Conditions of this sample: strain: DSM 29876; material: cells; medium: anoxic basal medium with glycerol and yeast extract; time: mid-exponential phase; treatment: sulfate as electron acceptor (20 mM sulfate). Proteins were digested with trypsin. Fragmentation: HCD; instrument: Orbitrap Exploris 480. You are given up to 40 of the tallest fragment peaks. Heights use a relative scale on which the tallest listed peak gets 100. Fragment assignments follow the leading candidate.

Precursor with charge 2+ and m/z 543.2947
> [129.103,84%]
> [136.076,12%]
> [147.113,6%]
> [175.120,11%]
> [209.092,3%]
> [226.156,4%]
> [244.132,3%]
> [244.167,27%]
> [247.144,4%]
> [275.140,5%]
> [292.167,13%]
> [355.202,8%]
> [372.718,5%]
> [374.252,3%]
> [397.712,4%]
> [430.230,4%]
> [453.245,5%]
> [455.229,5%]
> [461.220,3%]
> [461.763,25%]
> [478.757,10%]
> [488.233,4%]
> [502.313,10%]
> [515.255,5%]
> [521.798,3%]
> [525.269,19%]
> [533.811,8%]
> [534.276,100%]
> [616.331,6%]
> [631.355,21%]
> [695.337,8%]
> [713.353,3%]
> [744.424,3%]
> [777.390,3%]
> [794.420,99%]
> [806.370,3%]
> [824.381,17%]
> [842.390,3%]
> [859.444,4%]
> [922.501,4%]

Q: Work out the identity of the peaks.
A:
175.120 → y(1)+ +R
374.252 → y(3)+ +AK
502.313 → y(4)+ +Q
631.355 → y(5)+ +E
794.420 → y(6)+ +Y
397.712 → y(6)++
461.763 → y(7)++ +K
292.167 → b(2)+ +YK
455.229 → b(3)+ +Y
777.390 → y(6)-NH3+
453.245 → y(7)-NH3++
275.140 → b(2)-NH3+
136.076 → imm Y

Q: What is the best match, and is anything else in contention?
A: YKYEQAKR (0.99)

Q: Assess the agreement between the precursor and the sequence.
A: Using the theoretical m/z of 543.2905, one obtains an error of +7.6 ppm.

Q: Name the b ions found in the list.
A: b2 and b3.

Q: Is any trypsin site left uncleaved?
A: 2, located after K2 and K7.